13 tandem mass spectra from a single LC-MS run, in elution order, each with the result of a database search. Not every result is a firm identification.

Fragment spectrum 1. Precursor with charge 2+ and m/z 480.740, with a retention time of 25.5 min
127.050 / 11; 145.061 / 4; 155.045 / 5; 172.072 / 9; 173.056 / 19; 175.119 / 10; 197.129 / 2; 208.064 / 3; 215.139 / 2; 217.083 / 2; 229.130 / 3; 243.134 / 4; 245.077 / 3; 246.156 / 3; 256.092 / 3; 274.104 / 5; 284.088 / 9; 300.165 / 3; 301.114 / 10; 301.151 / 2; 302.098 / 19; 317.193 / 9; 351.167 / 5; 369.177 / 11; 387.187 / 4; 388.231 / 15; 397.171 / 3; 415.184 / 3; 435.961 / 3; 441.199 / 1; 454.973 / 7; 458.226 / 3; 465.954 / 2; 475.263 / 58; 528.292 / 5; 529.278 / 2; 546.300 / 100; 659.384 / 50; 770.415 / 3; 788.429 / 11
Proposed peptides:
#1 GN[+0.9840]ELASAAAR (confidence 99%)
Modifications: deamidation on N2
Calculated monoisotopic mass: 959.4672 Da
Precursor neutral mass: 959.465 Da
Annotation: a(2) (145.061) | b(2)-H2O (155.045) | b(2) (173.056) | y(1) (175.119) | int EL-CO (215.139) | int N[+0.9840]E-CO (217.083) | y(2)-NH3 (229.130) | int EL (243.134) | int N[+0.9840]E (245.077) | y(2) (246.156) | a(3) (274.104) | b(3)-H2O (284.088) | y(3)-NH3 (300.165) | int ASAA (301.151) | b(3) (302.098) | y(3) (317.193) | a(4) (387.187) | y(4) (388.231) | b(4)-H2O (397.171) | b(4) (415.184) | y(5) (475.263) | y(6)-H2O (528.292) | y(6)-NH3 (529.278) | y(6) (546.300) | y(7) (659.384) | y(8)-H2O (770.415) | y(8) (788.429)

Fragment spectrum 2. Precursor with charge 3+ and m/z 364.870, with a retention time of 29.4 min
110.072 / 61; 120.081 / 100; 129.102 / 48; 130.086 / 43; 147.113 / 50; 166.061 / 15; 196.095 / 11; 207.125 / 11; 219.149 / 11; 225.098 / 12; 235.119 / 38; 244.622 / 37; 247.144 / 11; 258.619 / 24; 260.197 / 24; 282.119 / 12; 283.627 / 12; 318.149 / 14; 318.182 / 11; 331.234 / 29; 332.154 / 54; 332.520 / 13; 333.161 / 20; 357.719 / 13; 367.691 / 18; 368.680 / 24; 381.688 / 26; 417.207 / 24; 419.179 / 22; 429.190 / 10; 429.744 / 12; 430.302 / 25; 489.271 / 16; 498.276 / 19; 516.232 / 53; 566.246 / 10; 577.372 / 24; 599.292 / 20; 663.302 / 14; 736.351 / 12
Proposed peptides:
#1 PHSGHFVALK (confidence 99%)
Modifications: none
Calculated monoisotopic mass: 1091.5876 Da
Precursor neutral mass: 1091.588 Da
Annotation: H immonium (110.072) | F immonium (120.081) | y(1)-H2O (129.102) | y(1)-NH3 (130.086) | y(1) (147.113) | a(2) (207.125) | int FV-CO (219.149) | int HS (225.098) | b(2) (235.119) | int FV (247.144) | b(5) 2+ (258.619) | y(2) (260.197) | int HSG (282.119) | int FVA (318.182) | y(3) (331.234) | b(6) 2+ (332.154) | y(9) 3+ (332.520) | y(6) 2+ (357.719) | b(7) 2+ (381.688) | b(8) 2+ (417.207) | int HSGH (419.179) | int SGHF (429.190) | y(8) 2+ (429.744) | y(4) (430.302) | y(9)-H2O 2+ (489.271) | y(9) 2+ (498.276) | b(5) (516.232) | y(5) (577.372) | b(6) (663.302)

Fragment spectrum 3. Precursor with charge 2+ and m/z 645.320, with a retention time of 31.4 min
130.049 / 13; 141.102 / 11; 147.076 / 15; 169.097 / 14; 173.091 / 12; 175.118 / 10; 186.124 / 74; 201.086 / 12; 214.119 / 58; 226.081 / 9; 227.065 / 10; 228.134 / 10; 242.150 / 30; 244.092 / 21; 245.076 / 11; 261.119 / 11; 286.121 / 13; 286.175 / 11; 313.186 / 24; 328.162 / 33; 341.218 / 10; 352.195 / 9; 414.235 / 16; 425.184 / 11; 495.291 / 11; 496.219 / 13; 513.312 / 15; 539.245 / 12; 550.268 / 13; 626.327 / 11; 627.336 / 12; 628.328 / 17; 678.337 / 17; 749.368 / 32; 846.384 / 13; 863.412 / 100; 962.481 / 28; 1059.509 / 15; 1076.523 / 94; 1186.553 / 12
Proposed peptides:
#1 NVNVNAQNGFGR (confidence 99%)
Modifications: none
Calculated monoisotopic mass: 1288.6272 Da
Precursor neutral mass: 1288.625 Da
Annotation: y(1) (175.118) | a(2) (186.124) | b(2) (214.119) | int VNV (313.186) | b(3) (328.162) | y(5) (550.268) | y(6) (678.337) | y(7) (749.368) | y(8)-NH3 (846.384) | y(8) (863.412) | y(9) (962.481) | y(10) (1076.523)

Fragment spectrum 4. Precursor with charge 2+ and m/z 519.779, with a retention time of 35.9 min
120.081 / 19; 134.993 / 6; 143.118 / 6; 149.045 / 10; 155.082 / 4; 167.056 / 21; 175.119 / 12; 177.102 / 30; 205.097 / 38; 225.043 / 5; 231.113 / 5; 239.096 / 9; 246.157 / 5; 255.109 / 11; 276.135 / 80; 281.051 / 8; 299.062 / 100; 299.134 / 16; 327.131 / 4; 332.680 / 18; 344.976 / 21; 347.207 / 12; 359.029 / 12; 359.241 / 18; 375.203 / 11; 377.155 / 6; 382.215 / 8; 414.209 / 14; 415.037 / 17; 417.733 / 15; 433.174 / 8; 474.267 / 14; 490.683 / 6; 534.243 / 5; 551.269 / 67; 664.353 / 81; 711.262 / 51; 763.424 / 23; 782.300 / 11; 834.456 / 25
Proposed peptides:
#1 M[+15.9949]QVLHPAAR (confidence 90%)
Modifications: oxidation on M1
Calculated monoisotopic mass: 1037.5440 Da
Precursor neutral mass: 1037.543 Da
Annotation: y(1) (175.119) | y(2) (246.157)

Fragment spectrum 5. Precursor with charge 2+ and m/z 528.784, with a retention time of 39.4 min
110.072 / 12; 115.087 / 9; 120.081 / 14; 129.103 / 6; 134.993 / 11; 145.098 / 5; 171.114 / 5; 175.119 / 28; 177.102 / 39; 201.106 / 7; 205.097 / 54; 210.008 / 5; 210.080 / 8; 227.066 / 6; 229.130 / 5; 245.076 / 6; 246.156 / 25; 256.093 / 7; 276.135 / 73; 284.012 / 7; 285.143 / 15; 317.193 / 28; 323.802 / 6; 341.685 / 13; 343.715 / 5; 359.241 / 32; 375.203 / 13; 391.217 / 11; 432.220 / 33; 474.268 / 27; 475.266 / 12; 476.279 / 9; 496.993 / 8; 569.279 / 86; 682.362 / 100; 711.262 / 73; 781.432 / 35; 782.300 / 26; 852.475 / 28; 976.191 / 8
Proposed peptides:
#1 GFAVIHDAAR (confidence 99%)
Modifications: none
Calculated monoisotopic mass: 1055.5512 Da
Precursor neutral mass: 1055.553 Da
Annotation: H immonium (110.072) | F immonium (120.081) | int AV (171.114) | y(1) (175.119) | a(2) (177.102) | b(2) (205.097) | y(2)-NH3 (229.130) | y(2) (246.156) | b(3) (276.135) | y(5) 2+ (285.143) | y(3) (317.193) | y(6) 2+ (341.685) | b(4) (375.203) | y(7) 2+ (391.217) | y(4) (432.220) | y(5) (569.279) | y(6) (682.362) | y(7) (781.432) | y(8) (852.475)

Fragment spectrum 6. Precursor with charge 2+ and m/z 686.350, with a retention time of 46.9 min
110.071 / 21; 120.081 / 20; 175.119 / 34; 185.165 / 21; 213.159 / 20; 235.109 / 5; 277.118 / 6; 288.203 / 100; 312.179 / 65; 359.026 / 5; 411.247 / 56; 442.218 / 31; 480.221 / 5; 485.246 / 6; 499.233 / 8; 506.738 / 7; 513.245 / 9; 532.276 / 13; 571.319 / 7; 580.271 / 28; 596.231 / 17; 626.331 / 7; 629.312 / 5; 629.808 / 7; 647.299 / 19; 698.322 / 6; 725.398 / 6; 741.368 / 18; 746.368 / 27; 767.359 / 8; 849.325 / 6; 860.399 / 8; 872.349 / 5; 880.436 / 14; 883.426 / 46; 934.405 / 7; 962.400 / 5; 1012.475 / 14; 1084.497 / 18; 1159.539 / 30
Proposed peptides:
#1 LVFEHVDQ[+0.9840]DLR (confidence 99%)
Modifications: deamidation on Q8
Calculated monoisotopic mass: 1370.6830 Da
Precursor neutral mass: 1370.685 Da
Annotation: H immonium (110.071) | F immonium (120.081) | y(1) (175.119) | a(2) (185.165) | b(2) (213.159) | int FE (277.118) | y(2) (288.203) | y(7) 2+ (442.218) | y(8) 2+ (506.738) | int VFEH (513.245) | y(4) (532.276) | y(9) 2+ (580.271) | b(5) (626.331) | y(10) 2+ (629.808) | y(5) (647.299) | b(6) (725.398) | y(6) (746.368) | y(7) (883.426) | y(8) (1012.475) | b(9) (1084.497) | y(9) (1159.539)

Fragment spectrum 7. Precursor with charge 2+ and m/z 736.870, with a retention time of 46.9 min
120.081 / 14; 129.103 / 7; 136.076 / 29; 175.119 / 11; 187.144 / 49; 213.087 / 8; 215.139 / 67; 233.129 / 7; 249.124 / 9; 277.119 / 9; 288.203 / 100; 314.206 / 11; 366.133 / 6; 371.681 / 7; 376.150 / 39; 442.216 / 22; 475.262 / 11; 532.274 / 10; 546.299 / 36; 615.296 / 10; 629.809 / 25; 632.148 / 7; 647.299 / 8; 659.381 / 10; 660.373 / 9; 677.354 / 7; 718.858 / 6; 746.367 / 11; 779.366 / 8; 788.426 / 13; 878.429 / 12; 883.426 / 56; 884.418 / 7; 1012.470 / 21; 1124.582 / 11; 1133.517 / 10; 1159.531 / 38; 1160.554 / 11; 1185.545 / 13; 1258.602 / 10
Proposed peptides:
#1 TLVFEHVDQ[+0.9840]DLR (confidence 99%)
Modifications: deamidation on Q9
Calculated monoisotopic mass: 1471.7307 Da
Precursor neutral mass: 1471.725 Da
Annotation: F immonium (120.081) | y(1) (175.119) | a(2) (187.144) | b(2) (215.139) | int FE-CO (249.124) | int FE (277.119) | y(2) (288.203) | b(3) (314.206) | y(7) 2+ (442.216) | y(4) (532.274) | y(10) 2+ (629.809) | y(5) (647.299) | y(6) (746.367) | y(7) (883.426) | y(8) (1012.470) | y(9) (1159.531) | b(10) (1185.545) | y(10) (1258.602)

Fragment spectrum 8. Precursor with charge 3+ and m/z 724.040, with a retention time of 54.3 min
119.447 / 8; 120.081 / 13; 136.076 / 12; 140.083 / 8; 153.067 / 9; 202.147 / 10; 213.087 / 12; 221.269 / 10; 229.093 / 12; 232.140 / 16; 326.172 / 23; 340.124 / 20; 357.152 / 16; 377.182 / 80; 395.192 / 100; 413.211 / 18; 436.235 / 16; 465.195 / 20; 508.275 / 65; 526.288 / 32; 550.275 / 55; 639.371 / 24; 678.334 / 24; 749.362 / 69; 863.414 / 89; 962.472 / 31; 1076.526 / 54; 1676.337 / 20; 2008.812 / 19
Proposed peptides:
#1 [-17.0265]-QLTSLLQNNVNVNAQNGFGR (confidence 99%)
Modifications: cyclisation to pyroglutamate on the N-terminus
Calculated monoisotopic mass: 2169.0927 Da
Precursor neutral mass: 2169.098 Da
Annotation: F immonium (120.081) | int NN (229.093) | y(2) (232.140) | b(3) (326.172) | int QNN (357.152) | b(4)-H2O (395.192) | y(4) (436.235) | b(5)-H2O (508.275) | b(5) (526.288) | y(5) (550.275) | b(6) (639.371) | y(6) (678.334) | y(7) (749.362) | y(8) (863.414) | y(9) (962.472) | y(10) (1076.526)

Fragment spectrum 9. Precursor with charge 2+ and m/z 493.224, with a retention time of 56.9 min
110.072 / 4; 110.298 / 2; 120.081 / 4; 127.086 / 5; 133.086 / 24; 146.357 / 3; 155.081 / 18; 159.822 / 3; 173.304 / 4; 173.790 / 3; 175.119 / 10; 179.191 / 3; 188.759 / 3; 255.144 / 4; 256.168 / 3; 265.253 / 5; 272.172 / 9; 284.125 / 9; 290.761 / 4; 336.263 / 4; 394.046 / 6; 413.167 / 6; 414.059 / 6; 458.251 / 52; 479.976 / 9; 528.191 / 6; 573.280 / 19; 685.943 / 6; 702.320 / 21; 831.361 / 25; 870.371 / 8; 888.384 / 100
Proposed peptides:
#1 PGEEDWPR (confidence 99%)
Modifications: none
Calculated monoisotopic mass: 984.4301 Da
Precursor neutral mass: 984.433 Da
Annotation: a(2) (127.086) | b(2) (155.081) | y(1) (175.119) | y(2)-NH3 (255.144) | y(2) (272.172) | b(3) (284.125) | b(4) (413.167) | y(3) (458.251) | b(5) (528.191) | y(4) (573.280) | y(5) (702.320) | y(6) (831.361) | y(7)-H2O (870.371) | y(7) (888.384)

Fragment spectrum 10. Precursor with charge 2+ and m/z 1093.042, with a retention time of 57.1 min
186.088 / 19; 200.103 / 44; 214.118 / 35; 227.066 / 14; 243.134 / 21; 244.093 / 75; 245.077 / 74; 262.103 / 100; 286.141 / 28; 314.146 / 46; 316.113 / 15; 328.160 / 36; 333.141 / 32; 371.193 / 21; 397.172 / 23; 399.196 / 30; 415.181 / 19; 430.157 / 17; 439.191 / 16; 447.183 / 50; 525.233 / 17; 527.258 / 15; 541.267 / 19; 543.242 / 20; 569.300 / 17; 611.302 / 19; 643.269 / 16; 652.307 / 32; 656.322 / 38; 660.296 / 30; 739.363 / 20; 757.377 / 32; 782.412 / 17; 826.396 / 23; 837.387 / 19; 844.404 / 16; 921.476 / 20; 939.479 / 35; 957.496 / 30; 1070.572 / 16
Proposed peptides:
#1 GDLEQLTSLLQNNVNVNAQ[+0.9840]N (confidence 60%)
#2 GDLEQLTSLLQNNVNVNAQN[+0.9840] (confidence 40%)
Localization is not certain.
Precursor neutral mass: 2184.069 Da
Annotation, taking the likeliest candidate: int NA (186.088) | int NV (214.118) | int LE (243.134) | y(2)-H2O (244.093) | y(2)-NH3 (245.077) | y(2) (262.103) | b(3) (286.141) | y(3)-NH3 (316.113) | int NNV (328.160) | y(3) (333.141) | int LEQ (371.193) | b(4)-H2O (397.172) | int NVNA (399.196) | b(4) (415.181) | y(4)-NH3 (430.157) | y(4) (447.183) | b(5)-H2O (525.233) | b(5) (543.242) | y(6)-NH3 (643.269) | b(6) (656.322) | y(6) (660.296) | b(7)-H2O (739.363) | b(7) (757.377) | b(8)-H2O (826.396) | b(8) (844.404) | b(9)-H2O (939.479) | b(9) (957.496) | b(10) (1070.572)

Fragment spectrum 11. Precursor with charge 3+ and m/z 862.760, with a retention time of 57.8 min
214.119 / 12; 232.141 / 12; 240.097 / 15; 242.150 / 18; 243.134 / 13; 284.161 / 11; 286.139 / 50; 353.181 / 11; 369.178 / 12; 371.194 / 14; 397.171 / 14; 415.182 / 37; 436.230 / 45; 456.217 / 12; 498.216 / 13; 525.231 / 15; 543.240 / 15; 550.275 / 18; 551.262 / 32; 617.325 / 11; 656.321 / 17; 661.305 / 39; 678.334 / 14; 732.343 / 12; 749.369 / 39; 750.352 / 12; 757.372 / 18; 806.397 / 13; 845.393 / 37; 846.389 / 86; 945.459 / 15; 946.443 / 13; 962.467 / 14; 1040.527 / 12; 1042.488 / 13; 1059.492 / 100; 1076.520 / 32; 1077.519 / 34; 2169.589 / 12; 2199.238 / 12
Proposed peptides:
#1 [+42.0106]-DLEQLTSLLQNNVNVNAQNGFGR (confidence 90%)
Modifications: acetylation on the N-terminus
Calculated monoisotopic mass: 2585.2834 Da
Precursor neutral mass: 2585.258 Da
Annotation: int NV (214.119) | y(2) (232.141) | int QL (242.150) | a(2) (243.134) | int LEQ-H2O (353.181) | int LEQ (371.194) | y(4) (436.230) | int QNNV (456.217) | y(5) (550.275) | y(6)-NH3 (661.305) | y(6) (678.334) | y(7)-NH3 (732.343) | y(7) (749.369) | y(8)-NH3 (846.389) | y(9)-NH3 (945.459) | y(9) (962.467) | y(10)-NH3 (1059.492) | y(10) (1076.520) | y(10) M+1 (1077.519)

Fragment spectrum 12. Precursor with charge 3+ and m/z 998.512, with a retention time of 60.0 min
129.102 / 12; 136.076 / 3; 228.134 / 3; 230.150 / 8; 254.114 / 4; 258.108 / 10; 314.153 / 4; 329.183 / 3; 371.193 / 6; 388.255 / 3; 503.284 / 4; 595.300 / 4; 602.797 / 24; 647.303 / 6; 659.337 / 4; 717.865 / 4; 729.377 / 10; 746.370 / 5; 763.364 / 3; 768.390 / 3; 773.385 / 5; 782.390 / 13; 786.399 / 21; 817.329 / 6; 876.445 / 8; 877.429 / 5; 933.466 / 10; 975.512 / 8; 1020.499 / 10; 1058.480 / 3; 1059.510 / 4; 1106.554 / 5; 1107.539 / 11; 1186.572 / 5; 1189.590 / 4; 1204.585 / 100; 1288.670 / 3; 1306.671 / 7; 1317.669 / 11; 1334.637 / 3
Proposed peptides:
#1 TKPDGTYIVMTVQELLPSSFGPEDLQK (confidence 99%)
Modifications: none
Calculated monoisotopic mass: 2992.5103 Da
Precursor neutral mass: 2992.514 Da
Annotation: y(1)-H2O (129.102) | Y immonium (136.076) | int VQ (228.134) | b(2) (230.150) | int QE (258.108) | int TVQ (329.183) | int QEL (371.193) | y(3) (388.255) | y(4) (503.284) | b(11)-H2O 2+ (595.300) | y(11) 2+ (602.797) | int PDGTYI (647.303) | y(12) 2+ (659.337) | b(13) 2+ (717.865) | y(6) (729.377) | b(7) (763.364) | y(7)-H2O (768.390) | b(14)-H2O 2+ (773.385) | b(14) 2+ (782.390) | y(7) (786.399) | b(8) (876.445) | y(8) (933.466) | b(9) (975.512) | y(9) (1020.499) | b(10) (1106.554) | y(10) (1107.539) | y(11)-H2O (1186.572) | b(11)-H2O (1189.590) | y(11) (1204.585) | b(12)-H2O (1288.670) | b(12) (1306.671) | y(12) (1317.669)

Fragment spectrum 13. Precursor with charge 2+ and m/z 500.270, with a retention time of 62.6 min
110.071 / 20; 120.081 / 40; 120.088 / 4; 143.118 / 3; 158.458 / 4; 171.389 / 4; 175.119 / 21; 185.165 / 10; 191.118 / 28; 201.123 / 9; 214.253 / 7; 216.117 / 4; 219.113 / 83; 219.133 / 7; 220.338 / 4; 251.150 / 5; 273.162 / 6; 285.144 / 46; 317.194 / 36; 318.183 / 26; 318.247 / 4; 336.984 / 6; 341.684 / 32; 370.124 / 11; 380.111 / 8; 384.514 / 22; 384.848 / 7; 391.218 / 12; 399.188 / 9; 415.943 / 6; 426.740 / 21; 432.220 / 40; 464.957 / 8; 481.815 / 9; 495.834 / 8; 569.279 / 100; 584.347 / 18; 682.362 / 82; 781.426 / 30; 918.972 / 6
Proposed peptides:
#1 FAVIHDAAR (confidence 90%)
Modifications: none
Calculated monoisotopic mass: 998.5298 Da
Precursor neutral mass: 998.525 Da
Annotation: H immonium (110.071) | F immonium (120.081) | y(1) (175.119) | a(2) (191.118) | b(2) (219.113) | int IH (251.150) | y(5) 2+ (285.144) | y(3) (317.194) | b(3) (318.183) | y(6) 2+ (341.684) | y(7) 2+ (391.218) | y(8) 2+ (426.740) | y(4) (432.220) | y(5) (569.279) | y(6) (682.362) | y(7) (781.426)

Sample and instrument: organism=Homo sapiens. These are HCD spectra.